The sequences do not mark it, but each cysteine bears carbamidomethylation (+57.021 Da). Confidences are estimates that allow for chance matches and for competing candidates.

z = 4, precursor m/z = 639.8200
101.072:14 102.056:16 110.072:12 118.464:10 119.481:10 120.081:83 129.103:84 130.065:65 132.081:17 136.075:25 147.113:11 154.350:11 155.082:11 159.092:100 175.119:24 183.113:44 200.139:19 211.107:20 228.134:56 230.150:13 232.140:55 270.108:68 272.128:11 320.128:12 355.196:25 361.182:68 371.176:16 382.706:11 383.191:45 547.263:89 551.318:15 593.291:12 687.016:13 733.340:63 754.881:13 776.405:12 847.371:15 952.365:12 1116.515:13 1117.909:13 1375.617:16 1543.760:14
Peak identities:
175.12 → y(1)
232.14 → y(2)
361.18 → y(3)
547.26 → y(4)
733.34 → y(5)
1375.62 → y(11)
687.02 → y(17)+++
228.13 → b(2)
211.11 → b(2)-NH3
593.29 → b(6)-NH3
200.14 → a(2)
155.08 → internal PG
230.15 → internal TK
270.11 → internal PGD
383.19 → internal PGDI
101.07 → Imm-Q
102.06 → Imm-E
159.09 → Imm-W
Plausible peptides:
* LNPGDIVELTKAEAEQNWWEGR picked at isotope +1 - probable, 90%
Molecular formula: C113H171N31O37
Monoisotopic mass: 2554.2452 Da
Share of listed intensity explained: 56%
Protein match: Proto-oncogene vav (VAV1, P15498)
Residues: 619-640
Precursor neutral mass: 2555.251 Da (M+1 peak)
Order not shown by the fragments: L1-N2, P3-D5, I6-K11, A12-N17

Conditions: Origin (species): Homo sapiens. The sample was digested using trypsin. The data were collected using HCD fragmentation.